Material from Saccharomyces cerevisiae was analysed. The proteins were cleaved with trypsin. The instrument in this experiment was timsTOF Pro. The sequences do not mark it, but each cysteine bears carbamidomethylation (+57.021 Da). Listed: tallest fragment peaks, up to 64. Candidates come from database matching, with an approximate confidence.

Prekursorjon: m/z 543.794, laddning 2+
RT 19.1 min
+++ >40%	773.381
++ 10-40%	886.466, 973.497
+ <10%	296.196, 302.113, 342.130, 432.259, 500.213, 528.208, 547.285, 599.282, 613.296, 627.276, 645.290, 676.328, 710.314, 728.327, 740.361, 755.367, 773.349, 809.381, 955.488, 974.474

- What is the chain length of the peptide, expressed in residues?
  It contains 9 residues.

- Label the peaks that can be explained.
  432.259 = y3 +WVK | 547.285 = y4 +D | 676.328 = y5 +E | 773.381 = y6 +P | 886.466 = y7 +L | 973.497 = y8 +S | 755.367 = y6-H2O | 955.488 = y8-H2O | 296.196 = b3-H2O | 302.113 = internal-DW | 342.130 = internal-PED | 528.208 = internal-PEDW | 627.276 = internal-PEDWV

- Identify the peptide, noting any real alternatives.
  {"ISLPEDWVK": "firm, 99%"}

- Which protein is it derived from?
  Alpha-mannosidase (AMS1, P22855), residues 114 to 122.

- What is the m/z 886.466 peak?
  m/z 886.466 is assigned as y7, that is, the last 7 residues (LPEDWVK), charge 1+.